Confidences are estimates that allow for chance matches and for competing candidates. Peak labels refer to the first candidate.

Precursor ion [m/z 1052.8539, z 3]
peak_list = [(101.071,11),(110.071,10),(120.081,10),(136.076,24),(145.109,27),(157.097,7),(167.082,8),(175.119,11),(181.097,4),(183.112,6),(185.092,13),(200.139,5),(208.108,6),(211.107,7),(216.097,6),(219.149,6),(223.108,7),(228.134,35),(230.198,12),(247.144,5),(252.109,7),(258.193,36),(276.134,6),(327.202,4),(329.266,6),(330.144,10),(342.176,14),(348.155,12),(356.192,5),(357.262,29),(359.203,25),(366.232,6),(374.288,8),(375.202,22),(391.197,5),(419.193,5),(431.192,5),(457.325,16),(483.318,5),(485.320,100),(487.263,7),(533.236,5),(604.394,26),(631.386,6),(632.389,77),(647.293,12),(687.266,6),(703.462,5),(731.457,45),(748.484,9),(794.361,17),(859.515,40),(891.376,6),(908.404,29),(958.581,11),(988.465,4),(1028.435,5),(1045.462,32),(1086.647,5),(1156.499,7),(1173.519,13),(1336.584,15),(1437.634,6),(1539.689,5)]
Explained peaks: [(175.119, "y1 +R"), (359.203, "y3 +PS"), (487.263, "y4 +Q"), (647.293, "y5 +C[+57.0215]"), (794.361, "y6 +F"), (908.404, "y7 +N"), (1045.462, "y8 +H"), (1173.519, "y9 +Q"), (1336.584, "y10 +Y"), (1437.634, "y11 +T"), (258.193, "b1 +[+144.1021]-L"), (357.262, "b2 +V"), (485.320, "b3 +Q"), (632.389, "b4 +F"), (731.457, "b5 +V"), (859.515, "b6 +Q"), (958.581, "b7 +V"), (1086.647, "b8 +Q"), (342.176, "y3-NH3"), (891.376, "y7-NH3"), (1028.435, "y8-NH3"), (1156.499, "y9-NH3"), (230.198, "a1"), (329.266, "a2"), (457.325, "a3"), (604.394, "a4"), (703.462, "a5"), (157.097, "int(PS-CO)"), (167.082, "int(PS-H2O)"), (185.092, "int(PS)"), (200.139, "int(VQ-CO)"), (216.097, "int(NT)"), (219.149, "int(FV-CO)"), (228.134, "int(VQ)"), (247.144, "int(FV)"), (252.109, "int(HN)"), (276.134, "int(QF)"), (327.202, "int(VQV)"), (330.144, "int(PSY-H2O)"), (348.155, "int(PSY)"), (356.192, "int(QVQ)"), (375.202, "int(VQF)"), (419.193, "int(PSYA)"), (533.236, "int(PSYAN)"), (101.071, "imm(Q)"), (110.071, "imm(H)"), (120.081, "imm(F)"), (136.076, "imm(Y)"), (145.109, "cleaved tag")]
Ranked matches:
1. [+144.1021]-LVQFVQVQPSYANTTYQHNFC[+57.0215]QPSR	99%
Modifications: an iTRAQ 4-plex tag on the N-terminus and carbamidomethylation on C21; Chemical formula: C138[13C]3H210N39[15N]O41S; Calculated mass: 3155.5369 Da; Precursor error: +0.9 ppm; Intensity explained: 90%; Cleavages seen: 18 of 24; Organism: Mus musculus; Precursor neutral mass: 3155.540 Da; Order not fixed by the main ion series: P9-T14, P23-S24

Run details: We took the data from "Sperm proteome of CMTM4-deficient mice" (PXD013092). Sample source (organism): Mus musculus. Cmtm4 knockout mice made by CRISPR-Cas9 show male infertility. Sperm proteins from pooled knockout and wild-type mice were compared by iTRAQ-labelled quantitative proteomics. Experimental condition: material: sperm; itraq mix: Cmtm4 knockout and wild type. Peptides were produced with trypsin as the protease. Run on Q Exactive.